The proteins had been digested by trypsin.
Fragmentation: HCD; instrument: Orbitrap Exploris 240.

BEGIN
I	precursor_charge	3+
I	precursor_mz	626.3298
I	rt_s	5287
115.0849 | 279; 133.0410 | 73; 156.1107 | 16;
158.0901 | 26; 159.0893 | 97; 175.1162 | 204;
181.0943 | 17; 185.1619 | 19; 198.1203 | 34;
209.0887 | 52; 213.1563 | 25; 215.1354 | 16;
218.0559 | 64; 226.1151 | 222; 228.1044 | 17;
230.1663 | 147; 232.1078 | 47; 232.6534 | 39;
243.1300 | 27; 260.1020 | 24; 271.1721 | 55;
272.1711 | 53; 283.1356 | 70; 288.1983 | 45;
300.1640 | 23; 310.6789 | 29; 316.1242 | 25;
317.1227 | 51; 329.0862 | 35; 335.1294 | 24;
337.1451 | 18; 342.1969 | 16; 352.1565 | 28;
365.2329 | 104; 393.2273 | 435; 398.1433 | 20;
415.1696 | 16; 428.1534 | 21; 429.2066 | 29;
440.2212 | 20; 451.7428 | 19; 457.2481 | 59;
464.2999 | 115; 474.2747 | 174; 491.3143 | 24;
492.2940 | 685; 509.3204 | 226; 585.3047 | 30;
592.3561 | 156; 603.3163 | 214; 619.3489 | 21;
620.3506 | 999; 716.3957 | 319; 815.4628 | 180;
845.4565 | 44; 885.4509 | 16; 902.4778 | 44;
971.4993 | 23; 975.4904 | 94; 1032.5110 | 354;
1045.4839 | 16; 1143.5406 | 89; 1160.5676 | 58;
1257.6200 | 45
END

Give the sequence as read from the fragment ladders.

The precursor at m/z 626.3298 with charge 3+ has a neutral mass of 1875.968 Da.

The y-ion series, read from the C-terminus, with a start of 19.018 (water plus a proton):
y1 175.1162: +156.0984 = R
y2 288.1983: +113.0821 = L/I
y3 474.2747: +186.0764 = W
y4 603.3163: +129.0416 = E
y5 716.3957: +113.0794 = L/I
y6 815.4628: +99.0671 = V
y7 975.4904: +160.0276 = C(+57.02)
y8 1032.5110: +57.0206 = G
y9 1160.5676: +128.0566 = Q
y10 1257.6200: +97.0524 = P
Delta mass, final y ion to intact peptide (MH+): 619.35 = an unresolved gap

The b-ion series, read from the N-terminus, with a start of 1.007 (one proton):
b1 393.2273: +392.2200 = Y with the terminal +229.16
b2 492.2940: +99.0667 = V
b3 620.3506: +128.0566 = Q
b5 845.4565: +225.1059 = a gap, perhaps P + Q
b6 902.4778: +57.0213 = G

matched_peptide = (+229.16)-YVQPQGC(+57.02)VLEWIR; calculated_mass = 1875.987 Da. The ladders do not distinguish L from I.

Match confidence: 99%
Labelled peaks: immonium C(cam) at 133.0410; y1-17 at 158.0901; immonium W at 159.0893; y1 at 175.1162; int(VL-28) at 185.1619; int(QP-28) at 198.1203; int(VL) at 213.1563; int(LE-28) at 215.1354; int(GC(+57.02)) at 218.0559; int(QP) at 226.1151; tag ion at 230.1663; int(C(+57.02)V-28) at 232.1078; int(LE) at 243.1300; int(C(+57.02)V) at 260.1020; y2-17 at 271.1721; int(WI-28) at 272.1711; int(PQG) at 283.1356; y2 at 288.1983; int(WI) at 300.1640; int(EW) at 316.1242; int(GC(+57.02)V) at 317.1227; int(VLE) at 342.1969; a1 at 365.2329; b1 at 393.2273; int(LEW) at 429.2066; y3-17 at 457.2481; a2 at 464.2999; y3 at 474.2747; b2 at 492.2940; y4-18 at 585.3047; a3 at 592.3561; y4 at 603.3163; b3 at 620.3506; y5 at 716.3957; y6 at 815.4628; b5 at 845.4565; b6-17 at 885.4509; b6 at 902.4778; y7 at 975.4904; y8 at 1032.5110; b7-17 at 1045.4839; y9-17 at 1143.5406; y9 at 1160.5676; y10 at 1257.6200